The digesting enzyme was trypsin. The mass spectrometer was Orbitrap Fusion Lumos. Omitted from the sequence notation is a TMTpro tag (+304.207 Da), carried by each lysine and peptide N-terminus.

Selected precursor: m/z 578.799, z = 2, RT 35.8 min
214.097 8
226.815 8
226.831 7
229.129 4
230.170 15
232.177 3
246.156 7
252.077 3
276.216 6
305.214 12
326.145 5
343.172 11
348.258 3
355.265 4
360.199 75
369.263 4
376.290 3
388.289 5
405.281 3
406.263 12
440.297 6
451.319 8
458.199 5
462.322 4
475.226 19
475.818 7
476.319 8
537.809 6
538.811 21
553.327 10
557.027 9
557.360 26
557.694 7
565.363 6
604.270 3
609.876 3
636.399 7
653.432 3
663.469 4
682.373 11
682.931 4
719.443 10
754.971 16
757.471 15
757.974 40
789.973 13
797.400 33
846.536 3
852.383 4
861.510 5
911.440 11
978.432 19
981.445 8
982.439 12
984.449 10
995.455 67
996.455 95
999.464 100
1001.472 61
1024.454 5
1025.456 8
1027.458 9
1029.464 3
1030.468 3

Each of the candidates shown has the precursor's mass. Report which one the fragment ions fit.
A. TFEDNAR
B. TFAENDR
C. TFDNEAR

Selected: A, TFEDNAR. Matching the b and y ions to the spectrum gives 9 for A, 3 for B and 5 for C.

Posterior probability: 98%
Peaks accounted for:
y2 246.156
y3 360.199
y4 475.226
y5 604.270
b1 406.263
b2 553.327
b3 682.373
b4 797.400
b5 911.440
y2-NH3 229.129
y3-NH3 343.172
y4-NH3 458.199
whole tag 305.214